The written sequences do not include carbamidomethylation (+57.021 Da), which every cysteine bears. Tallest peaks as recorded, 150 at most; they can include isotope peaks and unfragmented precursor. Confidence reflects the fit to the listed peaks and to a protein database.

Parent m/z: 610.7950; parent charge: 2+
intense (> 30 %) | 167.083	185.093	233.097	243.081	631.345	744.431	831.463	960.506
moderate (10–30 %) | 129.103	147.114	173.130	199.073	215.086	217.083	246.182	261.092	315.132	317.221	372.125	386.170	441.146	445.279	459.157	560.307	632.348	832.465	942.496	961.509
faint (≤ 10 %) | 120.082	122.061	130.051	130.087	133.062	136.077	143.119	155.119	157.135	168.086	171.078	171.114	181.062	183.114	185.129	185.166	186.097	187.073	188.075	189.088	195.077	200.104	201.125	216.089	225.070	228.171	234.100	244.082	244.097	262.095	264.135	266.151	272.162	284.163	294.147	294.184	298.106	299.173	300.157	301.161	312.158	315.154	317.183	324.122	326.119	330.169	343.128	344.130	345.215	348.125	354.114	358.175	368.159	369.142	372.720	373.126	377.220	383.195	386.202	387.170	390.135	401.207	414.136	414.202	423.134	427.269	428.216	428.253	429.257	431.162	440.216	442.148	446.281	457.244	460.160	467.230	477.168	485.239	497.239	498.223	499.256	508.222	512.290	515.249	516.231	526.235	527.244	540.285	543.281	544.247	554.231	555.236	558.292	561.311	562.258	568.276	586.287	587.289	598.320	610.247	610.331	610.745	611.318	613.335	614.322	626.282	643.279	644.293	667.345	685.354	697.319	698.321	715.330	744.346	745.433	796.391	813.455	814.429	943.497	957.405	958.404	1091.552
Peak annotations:
mz,ion
631.345,y6
233.097,a2
831.463,y8
960.506,y9
243.081,b2-H2O
744.431,y7
560.307,y5
315.132,internal ADQ
261.092,b2
386.170,internal ADQA
147.114,y1
632.348,y6 M+1
445.279,y4
199.073,internal ES-H2O
459.157,b4-H2O
832.465,y8 M+1
372.125,b3-H2O
129.103,y1-H2O
317.221,y3
942.496,y9-H2O
961.509,y9 M+1
246.182,y2
217.083,internal ES
173.130,internal SI-CO
130.087,y1-NH3
428.253,y4-NH3
745.433,y7 M+1
189.088,internal ES-CO
312.158,internal ESI-H2O
561.311,y5 M+1
427.269,y4-H2O
201.125,internal SI
244.097,internal DQ
943.497,y9-H2O M+1
446.281,y4 M+1
234.100,a2 M+1
414.202,internal DQAV
390.135,b3
813.455,y8-H2O
299.173,internal QAV
200.104,internal QA
1091.552,y10
348.125,internal MES
614.322,y6-NH3
428.216,internal IADQ
300.157,internal IAD
477.168,b4
262.095,b2 M+1
460.160,b4-H2O M+1
143.119,internal AV-CO
244.082,b2-H2O M+1
228.171,y2-H2O
171.114,internal AV
185.129,internal IA
157.135,internal IA-CO
272.162,internal SIA
387.170,internal ADQA M+1
373.126,b3-H2O M+1
372.720,y7 2+
187.073,internal AD
643.279,b6-H2O
401.207,internal ESIA
429.257,y4-NH3 M+1
958.404,b9-H2O M+1
613.335,y6-H2O
543.281,y5-NH3
814.429,y8-NH3
183.114,internal SI-H2O
330.169,internal ESI
957.405,b9-H2O
Matches: {"EMESIADQAVK": "99%"}
Modifications: none | Theoretical neutral mass: 1219.5755 Da | Mass error: -0.0 ppm | Matched intensity: 71% | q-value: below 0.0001 | Precursor neutral mass: 1219.575 Da | Order taken from the database: none

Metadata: Protein digestion was performed with trypsin. Fragmentation: HCD; instrument: Orbitrap Exploris 480.